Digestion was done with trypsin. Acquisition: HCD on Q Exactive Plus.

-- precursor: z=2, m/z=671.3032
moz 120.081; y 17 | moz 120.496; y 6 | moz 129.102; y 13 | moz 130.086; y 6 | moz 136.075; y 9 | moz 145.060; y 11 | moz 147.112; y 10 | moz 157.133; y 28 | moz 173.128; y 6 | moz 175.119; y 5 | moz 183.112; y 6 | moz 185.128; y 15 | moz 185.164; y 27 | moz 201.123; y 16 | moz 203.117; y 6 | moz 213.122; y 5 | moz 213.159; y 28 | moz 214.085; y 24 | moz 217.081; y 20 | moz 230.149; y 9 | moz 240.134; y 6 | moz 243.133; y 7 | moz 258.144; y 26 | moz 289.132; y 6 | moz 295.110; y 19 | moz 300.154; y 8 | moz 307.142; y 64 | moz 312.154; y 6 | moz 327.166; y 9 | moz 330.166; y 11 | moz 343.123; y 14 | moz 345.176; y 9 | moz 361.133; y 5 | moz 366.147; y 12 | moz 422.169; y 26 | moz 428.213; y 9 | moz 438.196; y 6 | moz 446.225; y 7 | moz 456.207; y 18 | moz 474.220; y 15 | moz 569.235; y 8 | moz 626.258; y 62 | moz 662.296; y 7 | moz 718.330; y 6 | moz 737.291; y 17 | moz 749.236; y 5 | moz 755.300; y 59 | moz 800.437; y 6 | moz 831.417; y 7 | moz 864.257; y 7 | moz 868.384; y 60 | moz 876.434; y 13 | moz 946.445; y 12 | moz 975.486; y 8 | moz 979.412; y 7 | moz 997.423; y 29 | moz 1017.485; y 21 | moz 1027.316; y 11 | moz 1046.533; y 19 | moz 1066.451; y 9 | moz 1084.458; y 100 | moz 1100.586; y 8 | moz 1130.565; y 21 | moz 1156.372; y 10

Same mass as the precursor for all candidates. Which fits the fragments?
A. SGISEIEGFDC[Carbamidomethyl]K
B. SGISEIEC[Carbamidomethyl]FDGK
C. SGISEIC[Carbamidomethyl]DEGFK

It's A: SGISEIEGFDC[Carbamidomethyl]K.

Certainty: 0.99
Peak annotations: 1084.458: y(9); 307.142: y(2); 626.258: y(5); 868.384: y(7); 755.300: y(6); 997.423: y(8); 258.144: b(3); 422.169: y(3); 217.081: int. SE; 456.207: b(5)-H2O; 737.291: y(6)-H2O; 120.081: immonium F; 201.123: int. IS; 474.220: b(5); 129.102: y(1)-H2O; 330.166: int. ISE; 145.060: b(2); 147.112: y(1); 345.176: b(4); 230.149: a(3); 327.166: b(4)-H2O; 1066.451: y(9)-H2O; 569.235: y(4); 300.154: int. IEG; 243.133: int. EI; 446.225: a(5); 662.296: prec-H2O²⁺; 979.412: y(8)-H2O; 289.132: y(2)-H2O; 130.086: y(1)-NH3; 312.154: int. ISE-H2O; 183.112: int. IS-H2O; 173.128: int. IS-CO; 240.134: b(3)-H2O
Looks chimeric with: VIIADIQDAAGEK (2+), giving 213.159: b(2); 718.330: y(7); 831.417: y(8); 946.445: y(9); 1017.485: y(10); 1130.565: y(11)